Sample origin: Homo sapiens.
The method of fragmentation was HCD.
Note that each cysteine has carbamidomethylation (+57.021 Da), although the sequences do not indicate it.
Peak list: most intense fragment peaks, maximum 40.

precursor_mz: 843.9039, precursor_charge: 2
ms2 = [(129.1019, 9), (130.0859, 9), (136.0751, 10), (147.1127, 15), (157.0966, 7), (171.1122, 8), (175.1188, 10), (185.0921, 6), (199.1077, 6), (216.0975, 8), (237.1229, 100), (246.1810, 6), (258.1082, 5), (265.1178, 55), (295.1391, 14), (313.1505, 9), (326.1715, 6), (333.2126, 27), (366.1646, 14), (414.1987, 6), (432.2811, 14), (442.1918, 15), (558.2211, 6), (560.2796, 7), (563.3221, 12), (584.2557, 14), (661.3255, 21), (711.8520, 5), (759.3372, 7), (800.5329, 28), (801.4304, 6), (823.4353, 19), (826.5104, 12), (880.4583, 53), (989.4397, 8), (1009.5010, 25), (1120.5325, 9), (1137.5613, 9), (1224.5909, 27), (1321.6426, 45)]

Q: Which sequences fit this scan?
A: TYTPSQEGPYMVSVK (99%)

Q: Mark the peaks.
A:
y(1)-H2O	129.1019
y(1)-NH3	130.0859
imm(Y)	136.0751
y(1)	147.1127
PS-CO internal	157.0966
TP-CO internal	171.1122
PS internal	185.0921
TP internal	199.1077
SQ internal	216.0975
a(2)	237.1229
y(2)	246.1810
QE internal	258.1082
b(2)	265.1178
PSQ-H2O internal	295.1391
PSQ internal	313.1505
y(3)	333.2126
b(3)	366.1646
TPSQ internal	414.1987
y(4)	432.2811
PSQE internal	442.1918
y(10)-H2O++	560.2796
y(5)	563.3221
y(12)++	661.3255
y(13)++	711.8520
y(7)	823.4353
y(8)	880.4583
y(9)	1009.5010
y(10)-NH3	1120.5325
y(10)	1137.5613
y(11)	1224.5909
y(12)	1321.6426

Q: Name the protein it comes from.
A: Filamin-B (FLNB, O75369), residues 1482 to 1496.